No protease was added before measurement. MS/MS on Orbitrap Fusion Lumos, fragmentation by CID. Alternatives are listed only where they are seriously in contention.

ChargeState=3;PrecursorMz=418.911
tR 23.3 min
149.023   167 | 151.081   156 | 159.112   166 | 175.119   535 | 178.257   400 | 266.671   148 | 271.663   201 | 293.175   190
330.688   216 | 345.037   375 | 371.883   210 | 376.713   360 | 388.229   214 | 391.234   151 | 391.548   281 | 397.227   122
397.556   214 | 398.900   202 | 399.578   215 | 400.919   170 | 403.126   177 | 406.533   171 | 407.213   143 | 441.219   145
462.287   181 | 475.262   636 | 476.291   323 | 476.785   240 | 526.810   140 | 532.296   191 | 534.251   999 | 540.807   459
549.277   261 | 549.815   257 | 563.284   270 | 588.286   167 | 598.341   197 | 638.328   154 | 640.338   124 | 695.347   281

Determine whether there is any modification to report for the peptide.
None to report.

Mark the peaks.
  175.12 y1
  441.22 y3
  588.29 y4
  549.82 y8²⁺
  476.29 b7²⁺
  540.81 b8²⁺
  532.30 b8-NH3²⁺

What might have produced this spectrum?
* RLQRLFHER (99%)
Likely co-fragmented peptide: RQKFGYSVNR, charge 3, m/z 418.89; its peaks: y3 388.23, y4 475.26, y5 638.33, y6 695.35